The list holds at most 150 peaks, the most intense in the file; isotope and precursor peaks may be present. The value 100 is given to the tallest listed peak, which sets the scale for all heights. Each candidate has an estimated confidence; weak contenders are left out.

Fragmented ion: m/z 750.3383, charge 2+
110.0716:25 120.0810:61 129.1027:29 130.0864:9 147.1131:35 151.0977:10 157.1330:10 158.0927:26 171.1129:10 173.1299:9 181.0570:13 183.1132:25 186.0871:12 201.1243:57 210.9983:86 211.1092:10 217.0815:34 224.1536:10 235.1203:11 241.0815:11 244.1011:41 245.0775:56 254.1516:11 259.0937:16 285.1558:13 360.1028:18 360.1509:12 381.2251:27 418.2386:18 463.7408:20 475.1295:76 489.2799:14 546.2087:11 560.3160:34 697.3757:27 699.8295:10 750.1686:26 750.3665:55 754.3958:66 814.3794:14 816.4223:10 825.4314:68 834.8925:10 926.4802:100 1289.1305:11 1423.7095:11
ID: DEDDVTAGHAASVGR
Estimated probability: 0.99
Mods: none
Molecular formula: C59H94N20O26
Calculated mass: 1498.6648 Da
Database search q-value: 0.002
From protein: Iron-sulfur cluster assembly protein SufD (sufD, O32165)
Protein's organism: Bacillus subtilis
Order not shown by the fragments: D1-E2, S12-R15
Marked peaks: 418.2386 [y4], 489.2799 [y5], 560.3160 [y6], 697.3757 [y7], 754.3958 [y8], 825.4314 [y9], 926.4802 [y10], 463.7408 [y10 2+], 245.0775 [b2], 360.1028 [b3], 475.1295 [b4], 158.0927 [y1-NH3], 217.0815 [a2], 173.1299 [internal VT-CO], 183.1132 [internal VT-H2O], 201.1243 [internal VT], 110.0716 [H immonium]

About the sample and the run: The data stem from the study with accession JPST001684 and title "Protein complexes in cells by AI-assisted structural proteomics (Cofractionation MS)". The sample was taken from Bacillus subtilis subsp. subtilis str. 168. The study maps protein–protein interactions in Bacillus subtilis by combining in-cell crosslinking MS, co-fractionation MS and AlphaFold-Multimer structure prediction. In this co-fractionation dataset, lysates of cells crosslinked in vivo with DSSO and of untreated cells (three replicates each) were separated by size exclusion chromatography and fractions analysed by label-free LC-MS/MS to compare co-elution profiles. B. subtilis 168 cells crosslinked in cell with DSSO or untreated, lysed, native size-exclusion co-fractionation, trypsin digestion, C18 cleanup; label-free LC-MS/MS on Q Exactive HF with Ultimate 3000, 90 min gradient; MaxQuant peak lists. The sample: strain: 168. Cleaved with trypsin.